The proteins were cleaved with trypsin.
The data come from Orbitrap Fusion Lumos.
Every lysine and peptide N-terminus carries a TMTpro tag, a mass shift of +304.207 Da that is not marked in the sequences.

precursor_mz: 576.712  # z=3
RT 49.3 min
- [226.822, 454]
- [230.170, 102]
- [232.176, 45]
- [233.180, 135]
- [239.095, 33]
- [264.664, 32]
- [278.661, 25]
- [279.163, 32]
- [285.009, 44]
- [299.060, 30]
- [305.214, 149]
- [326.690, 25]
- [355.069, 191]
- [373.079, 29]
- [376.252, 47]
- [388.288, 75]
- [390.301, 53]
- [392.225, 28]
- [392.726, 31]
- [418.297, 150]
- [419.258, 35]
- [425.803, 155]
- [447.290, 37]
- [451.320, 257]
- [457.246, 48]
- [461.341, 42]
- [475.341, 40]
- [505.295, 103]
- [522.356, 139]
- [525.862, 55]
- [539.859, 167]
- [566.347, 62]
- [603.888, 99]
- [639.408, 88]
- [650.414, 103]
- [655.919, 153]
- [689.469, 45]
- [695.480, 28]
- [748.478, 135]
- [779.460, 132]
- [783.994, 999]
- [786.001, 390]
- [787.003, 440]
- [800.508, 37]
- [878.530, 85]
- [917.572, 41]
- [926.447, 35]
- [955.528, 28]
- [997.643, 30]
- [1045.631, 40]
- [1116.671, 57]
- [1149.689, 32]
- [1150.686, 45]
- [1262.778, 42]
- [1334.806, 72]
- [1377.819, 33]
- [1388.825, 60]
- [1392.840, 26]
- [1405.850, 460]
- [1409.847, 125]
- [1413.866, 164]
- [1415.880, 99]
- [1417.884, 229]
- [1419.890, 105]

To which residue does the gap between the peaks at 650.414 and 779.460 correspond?
Subtraction gives 129.046, which matches the residue mass of glutamate (E) (129.043).

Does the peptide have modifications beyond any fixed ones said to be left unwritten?
No modifications to list.

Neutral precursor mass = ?
Using (m/z − 1.00728) × 3, the mass is 1727.114 Da.

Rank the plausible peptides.
IKVEQAK (near certain, 99%)

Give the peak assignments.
[(451.32, "y1 +K"), (522.36, "y2 +A"), (650.41, "y3 +Q"), (779.46, "y4 +E"), (878.53, "y5 +V"), (655.92, "y6^2 +K"), (418.30, "b1 +I"), (425.80, "b2^2 +K"), (475.34, "b3^2 +V"), (539.86, "b4^2 +E"), (603.89, "b5^2 +Q"), (639.41, "b6^2 +A"), (390.30, "a1"), (305.21, "whole tag")]

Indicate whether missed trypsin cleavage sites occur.
It contains 1, located after K2.

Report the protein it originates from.
Zinc protease (Bd3869, Q6MGQ5), residues 229 to 235.

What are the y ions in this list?
y1, y2, y3, y4, y5 and y6.